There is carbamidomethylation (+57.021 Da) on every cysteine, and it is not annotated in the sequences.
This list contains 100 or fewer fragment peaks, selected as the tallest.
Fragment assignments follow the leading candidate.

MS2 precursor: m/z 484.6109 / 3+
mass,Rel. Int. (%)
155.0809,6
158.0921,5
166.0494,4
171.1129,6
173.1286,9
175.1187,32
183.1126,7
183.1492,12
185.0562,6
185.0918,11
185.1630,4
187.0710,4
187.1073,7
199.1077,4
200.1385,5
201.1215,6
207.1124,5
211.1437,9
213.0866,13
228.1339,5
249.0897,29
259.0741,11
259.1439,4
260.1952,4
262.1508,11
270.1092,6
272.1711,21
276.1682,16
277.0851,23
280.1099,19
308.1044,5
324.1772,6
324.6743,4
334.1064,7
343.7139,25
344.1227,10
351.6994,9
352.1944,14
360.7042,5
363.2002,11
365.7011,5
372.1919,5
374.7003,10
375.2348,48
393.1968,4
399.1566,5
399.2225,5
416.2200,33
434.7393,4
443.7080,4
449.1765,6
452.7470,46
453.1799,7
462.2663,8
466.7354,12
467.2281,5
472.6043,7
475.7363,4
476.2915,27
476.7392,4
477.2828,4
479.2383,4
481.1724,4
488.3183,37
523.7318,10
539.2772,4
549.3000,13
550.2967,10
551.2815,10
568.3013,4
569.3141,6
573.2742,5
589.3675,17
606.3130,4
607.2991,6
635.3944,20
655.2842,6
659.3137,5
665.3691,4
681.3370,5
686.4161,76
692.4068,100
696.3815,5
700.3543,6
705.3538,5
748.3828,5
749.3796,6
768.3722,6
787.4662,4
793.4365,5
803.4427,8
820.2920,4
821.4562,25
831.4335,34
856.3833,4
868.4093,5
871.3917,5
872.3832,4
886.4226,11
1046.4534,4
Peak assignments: 158.09 is y1-NH3; 175.12 is y1; 200.14 is a2; 228.13 is b2; 262.15 is y2; 324.18 is b6-H2O(2+); 324.67 is b6-NH3(2+); 343.71 is y6(2+); 363.20 is y3; 374.70 is b7-H2O(2+); 550.30 is b5-H2O; 551.28 is b5-NH3; 568.30 is b5; 589.37 is y5; 665.37 is b6; 686.42 is y6; 749.38 is b7-NH3; 787.47 is y7
Top hit: QVKPDPTPLLTSR (prob. 99%)
Mods: none | Calculated monoisotopic mass: 1450.8144 Da | Error: -2.4 ppm | Explained intensity: 21% | Bond coverage: 8 of 12
Probable co-eluting peptide: M(ox)EGFIVTR, 2+, precursor 484.74. Ions: 276.17 is y2; 277.09 is b2; 334.11 is b3; 375.23 is y3; 481.17 is b4; 488.32 is y4; 692.41 is y6; 821.46 is y7

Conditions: Sample species: Cricetulus griseus. Conditions of this sample: strain: CHO-K1 (monoclonal antibody producing); material: cells; medium: SFM-II; treatment: temperature shift to 31 °C. Peptides were generated by digestion with trypsin. Spectra were recorded on Orbitrap Eclipse using HCD fragmentation.